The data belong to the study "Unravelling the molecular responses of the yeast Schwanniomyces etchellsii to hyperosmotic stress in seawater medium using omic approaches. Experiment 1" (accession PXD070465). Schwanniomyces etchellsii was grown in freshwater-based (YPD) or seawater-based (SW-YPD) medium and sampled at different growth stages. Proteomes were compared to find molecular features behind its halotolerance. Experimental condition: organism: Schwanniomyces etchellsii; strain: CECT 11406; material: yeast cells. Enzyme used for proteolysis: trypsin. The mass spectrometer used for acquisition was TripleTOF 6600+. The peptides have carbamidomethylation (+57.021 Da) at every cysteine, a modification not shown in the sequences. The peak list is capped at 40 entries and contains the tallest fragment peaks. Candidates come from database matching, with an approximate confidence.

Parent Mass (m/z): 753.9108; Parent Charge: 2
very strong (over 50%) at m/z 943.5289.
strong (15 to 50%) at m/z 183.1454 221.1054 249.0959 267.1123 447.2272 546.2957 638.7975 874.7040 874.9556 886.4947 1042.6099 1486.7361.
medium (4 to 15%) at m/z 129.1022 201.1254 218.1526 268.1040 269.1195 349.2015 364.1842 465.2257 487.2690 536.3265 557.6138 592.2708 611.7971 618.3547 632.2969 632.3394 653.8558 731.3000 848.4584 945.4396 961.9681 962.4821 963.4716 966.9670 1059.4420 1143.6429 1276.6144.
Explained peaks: y8 886.4947; y9 +G 943.5289; y10 +V 1042.6099; y11 +T 1143.6429; y12++ +Y 653.8558; b2 +TV 201.1254; b3 +Y 364.1842; b4 +T 465.2257; b4-H2O 447.2272; b5-H2O 546.2957
Top hit: TVYTVGPATTEVLR
P(correct): 0.90
Alternative assignments: none
PTMs: none | Elemental formula: C67H111N17O22 | Calculated mass: 1505.8090 Da | Matched intensity: 43% | Backbone bonds with an ion: 5 of 13 | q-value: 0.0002 | Measured neutral mass: 1505.807 Da